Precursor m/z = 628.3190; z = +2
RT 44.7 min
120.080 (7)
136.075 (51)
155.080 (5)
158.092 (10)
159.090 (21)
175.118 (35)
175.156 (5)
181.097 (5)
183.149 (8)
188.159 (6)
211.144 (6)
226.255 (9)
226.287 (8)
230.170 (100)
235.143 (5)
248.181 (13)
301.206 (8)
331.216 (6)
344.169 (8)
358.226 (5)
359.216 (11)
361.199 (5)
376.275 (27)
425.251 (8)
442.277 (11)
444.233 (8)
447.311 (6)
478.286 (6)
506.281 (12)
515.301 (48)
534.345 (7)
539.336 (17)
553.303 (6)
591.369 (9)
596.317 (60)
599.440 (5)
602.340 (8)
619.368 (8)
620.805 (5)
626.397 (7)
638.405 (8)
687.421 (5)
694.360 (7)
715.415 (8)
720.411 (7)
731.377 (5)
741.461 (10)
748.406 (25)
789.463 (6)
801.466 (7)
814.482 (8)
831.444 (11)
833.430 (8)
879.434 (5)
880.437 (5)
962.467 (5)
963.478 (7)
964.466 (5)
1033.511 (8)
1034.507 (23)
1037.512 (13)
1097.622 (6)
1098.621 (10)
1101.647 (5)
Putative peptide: (tmt)-EFIEM(ox)WR
Match probability: 99%
Modifications: a TMT 6/10/11-plex tag on the N-terminus and oxidation on M5
Calculated mass: 1254.6270 Da
Mass error: -2.8 ppm
Bonds covered: 6 of 6
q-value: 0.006
Protein match: tRNA methyltransferase 10 homolog C (TRMT10C, Q7L0Y3)
Taxon: Homo sapiens
Neutral mass: 1254.623 Da
Residues the ladder does not order: none
What each peak is: 230.170 -> tag ion | 596.317 -> precursor-CH4SO++ | 175.118 -> y1 | 748.406 -> b4 | 159.090 -> imm W | 506.281 -> b2 | 359.216 -> b1 | 831.444 -> b5-CH4SO | 158.092 -> y1-NH3 | 591.369 -> a3 | 444.233 -> y3-CH4SO | 619.368 -> b3 | 833.430 -> y6-CH4SO | 344.169 -> y2-NH3 | 720.411 -> a4 | 120.080 -> imm F | 478.286 -> a2 | 331.216 -> a1 | 361.199 -> y2 | 880.437 -> y6-H2O 13C | 879.434 -> y6-H2O

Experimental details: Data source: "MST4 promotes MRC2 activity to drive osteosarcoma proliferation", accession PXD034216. The biological source of the sample is Homo sapiens. Experimental condition: strain: SaOS-2; material: osteosarcoma cells; tmt mix: MST4 overexpression and empty vector control, three replicates each. The protease here was trypsin. How were the spectra acquired? On Orbitrap Fusion, using HCD.